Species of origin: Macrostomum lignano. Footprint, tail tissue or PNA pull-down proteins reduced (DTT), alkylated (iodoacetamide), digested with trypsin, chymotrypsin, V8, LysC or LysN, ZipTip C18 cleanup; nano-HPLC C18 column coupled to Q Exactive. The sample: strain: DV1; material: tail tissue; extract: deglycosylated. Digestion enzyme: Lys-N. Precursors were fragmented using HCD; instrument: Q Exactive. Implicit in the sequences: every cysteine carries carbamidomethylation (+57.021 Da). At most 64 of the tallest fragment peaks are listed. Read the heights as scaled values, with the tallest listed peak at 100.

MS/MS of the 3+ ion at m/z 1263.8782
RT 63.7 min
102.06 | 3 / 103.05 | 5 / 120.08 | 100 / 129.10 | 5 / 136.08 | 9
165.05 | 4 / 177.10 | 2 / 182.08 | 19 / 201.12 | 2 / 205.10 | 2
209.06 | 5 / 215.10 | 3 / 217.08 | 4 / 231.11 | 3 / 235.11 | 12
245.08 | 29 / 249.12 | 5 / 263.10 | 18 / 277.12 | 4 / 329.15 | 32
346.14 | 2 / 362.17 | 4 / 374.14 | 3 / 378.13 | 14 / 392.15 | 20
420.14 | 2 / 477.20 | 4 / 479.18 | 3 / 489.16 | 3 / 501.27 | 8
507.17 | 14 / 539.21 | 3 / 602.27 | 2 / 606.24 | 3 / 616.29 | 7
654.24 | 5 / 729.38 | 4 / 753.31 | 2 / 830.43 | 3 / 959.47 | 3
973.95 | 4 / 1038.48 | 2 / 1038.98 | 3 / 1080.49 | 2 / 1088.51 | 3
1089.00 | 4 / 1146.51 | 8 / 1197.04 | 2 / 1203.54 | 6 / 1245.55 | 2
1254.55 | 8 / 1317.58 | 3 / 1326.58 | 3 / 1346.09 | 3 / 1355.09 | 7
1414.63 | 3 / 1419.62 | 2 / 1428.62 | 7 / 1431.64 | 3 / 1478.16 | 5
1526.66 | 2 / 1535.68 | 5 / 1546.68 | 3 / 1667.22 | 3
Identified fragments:
| m/z | ion |
|---|---|
| 182.08 | y1 +Y |
| 329.15 | y2 +F |
| 501.27 | b5 |
| 616.29 | b6 +D |
| 729.38 | b7 +L |
| 830.43 | b8 +T |
| 959.47 | b9 +E |
| 1088.51 | b10 +E |
| 1203.54 | b11 +D |
| 602.27 | b11^2 |
| 1431.64 | b13 +ID |
| 1546.68 | b14 +D |
| 973.95 | b17^2 +MIR |
| 1038.48 | b18^2 +E |
| 1089.00 | b19^2 +T |
| 1146.51 | b20^2 +D |
| 1197.04 | b21^2 +T |
| 1254.55 | b22^2 +D |
| 1326.58 | b24^2 +GS |
| 1355.09 | b25^2 +G |
| 1428.62 | b26^2 +F |
| 1478.16 | b27^2 +V |
| 1535.68 | b28^2 +D |
| 1414.63 | b13-NH3 |
| 1080.49 | b19-NH3^2 |
| 1245.55 | b22-H2O^2 |
| 1317.58 | b24-H2O^2 |
| 1346.09 | b25-H2O^2 |
| 1419.62 | b26-H2O^2 |
| 1526.66 | b28-H2O^2 |
| 177.10 | internal GF-CO |
| 201.12 | internal SL |
| 205.10 | internal GF |
| 215.10 | internal VD |
| 217.08 | internal TD |
| 235.11 | internal DF-CO |
| 245.08 | internal ED |
| 249.12 | internal EF-CO |
| 263.10 | internal DF |
| 277.12 | internal EF |
| 362.17 | internal FVD |
| 374.14 | internal FDE-H2O |
| 378.13 | internal DFD |
| 392.15 | internal FDE |
| 477.20 | internal VDFD |
| 507.17 | internal DFDE |
| 539.21 | internal FDEF |
| 102.06 | E immonium |
| 120.08 | F immonium |
| 136.08 | Y immonium |
| 1038.98 | b18^2 iso1 |
What it could be:
1) KSLGDDLTEEDIDDMIRETDTDGSGFVDFDEFY: almost certain, 99%
Formula: C162H237N37O66S
Error: +2.1 ppm